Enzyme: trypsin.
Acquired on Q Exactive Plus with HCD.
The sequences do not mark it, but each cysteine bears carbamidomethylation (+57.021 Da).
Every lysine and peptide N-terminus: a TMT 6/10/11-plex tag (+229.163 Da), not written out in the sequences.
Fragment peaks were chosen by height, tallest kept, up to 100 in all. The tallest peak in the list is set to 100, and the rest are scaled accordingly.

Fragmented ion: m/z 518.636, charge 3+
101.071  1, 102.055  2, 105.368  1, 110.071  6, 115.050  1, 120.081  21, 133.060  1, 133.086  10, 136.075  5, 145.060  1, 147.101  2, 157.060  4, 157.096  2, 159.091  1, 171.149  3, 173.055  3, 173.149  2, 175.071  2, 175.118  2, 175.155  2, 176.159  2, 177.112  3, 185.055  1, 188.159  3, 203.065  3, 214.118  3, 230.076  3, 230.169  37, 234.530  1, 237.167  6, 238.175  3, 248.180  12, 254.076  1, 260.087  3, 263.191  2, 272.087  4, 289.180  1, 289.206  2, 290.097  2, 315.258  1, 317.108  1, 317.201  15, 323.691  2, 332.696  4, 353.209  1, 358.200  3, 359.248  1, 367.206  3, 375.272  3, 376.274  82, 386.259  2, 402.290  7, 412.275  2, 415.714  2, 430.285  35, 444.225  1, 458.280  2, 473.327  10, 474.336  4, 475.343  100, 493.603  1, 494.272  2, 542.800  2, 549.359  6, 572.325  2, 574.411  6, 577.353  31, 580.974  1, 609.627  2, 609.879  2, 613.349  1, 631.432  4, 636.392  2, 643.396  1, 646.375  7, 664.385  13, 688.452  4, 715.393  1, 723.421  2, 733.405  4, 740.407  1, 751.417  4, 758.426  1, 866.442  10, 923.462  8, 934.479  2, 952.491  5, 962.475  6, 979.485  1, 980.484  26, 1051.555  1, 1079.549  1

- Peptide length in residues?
  Length: 11 residues.

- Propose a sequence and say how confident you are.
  {"SLFSSN[+0.9840]GGVVK": "confident, 99%"}

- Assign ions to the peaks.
  int(GG) 115.050, Imm-F 120.081, int(N[+0.9840]G-CO) 145.060, int(SS-H2O) 157.060, int(GV) 157.096, int(N[+0.9840]G) 173.055, int(SS) 175.071, int(SN[+0.9840]-H2O) 185.055, int(SN[+0.9840]) 203.065, int(GGV) 214.118, int(N[+0.9840]GG) 230.076, tag ion 230.169, y2^2 238.175, int(SN[+0.9840]G) 260.087, int(SSN[+0.9840]-H2O) 272.087, a1 289.206, int(SSN[+0.9840]) 290.097, int(SN[+0.9840]GG) 317.108, b1 317.201, y1-NH3 359.248, y1 376.274, a2 402.290, b2-H2O 412.275, b2 430.285, y2 475.343, a3 549.359, y3 574.411, b3 577.353, y4 631.432, a4 636.392, b4-H2O 646.375, b4 664.385, y5 688.452, a5 723.421, b5-H2O 733.405, b5 751.417, b6 866.442, b7 923.462, a8 952.491, b8-H2O 962.475, b8 980.484, a9 1051.555, b9 1079.549

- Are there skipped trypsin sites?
  No, none.

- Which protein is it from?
  Polypyrimidine tract-binding protein 1 (Ptbp1, P17225), residues 496 to 506.

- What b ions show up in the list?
  b1, b2, b3, b4, b5, b6, b7, b8 and b9.